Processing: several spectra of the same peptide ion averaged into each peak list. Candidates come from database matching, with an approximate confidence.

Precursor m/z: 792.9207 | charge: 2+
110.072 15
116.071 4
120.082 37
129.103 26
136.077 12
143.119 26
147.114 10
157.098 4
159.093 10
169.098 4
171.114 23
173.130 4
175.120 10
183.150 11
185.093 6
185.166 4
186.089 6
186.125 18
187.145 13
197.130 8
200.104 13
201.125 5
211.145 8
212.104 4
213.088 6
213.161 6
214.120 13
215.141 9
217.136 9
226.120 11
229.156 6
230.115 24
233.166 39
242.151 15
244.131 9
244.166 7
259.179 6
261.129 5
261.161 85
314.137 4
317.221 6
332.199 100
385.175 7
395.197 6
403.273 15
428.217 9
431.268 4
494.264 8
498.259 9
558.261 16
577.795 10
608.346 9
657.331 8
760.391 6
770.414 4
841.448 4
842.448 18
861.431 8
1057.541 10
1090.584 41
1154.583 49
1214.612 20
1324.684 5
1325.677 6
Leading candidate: FLAVPSEALVYTM(ox)K
Estimated probability: 99%
Mods: oxidation on M13
Molecular formula: C74H117N15O21S
Order not fixed by the main ion series: F1-L2, P5-E7, T12-M13
Labelled peaks:
332.199  b3
261.161  b2
1154.583  y10
1090.584  y10-CH4SO
233.166  a2
120.082  immonium F
143.119  int(AV-CO)
129.103  y1-H2O
171.114  int(AV)
558.261  y4
403.273  a4
136.077  immonium Y
147.114  y1
577.795  y10²⁺
498.259  int(PSEAL)
197.130  int(VP)
657.331  y5
494.264  y4-CH4SO
385.175  int(PSEA)
185.093  int(PS)
213.161  int(LV)
395.197  y3
1325.677  y12 isotope
1324.684  y12
431.268  b4
185.166  int(LV-CO)
841.448  y7
157.098  int(PS-CO)
770.414  y6
314.137  int(PSE)

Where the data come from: Source species: Escherichia coli. Dissociation method: HCD.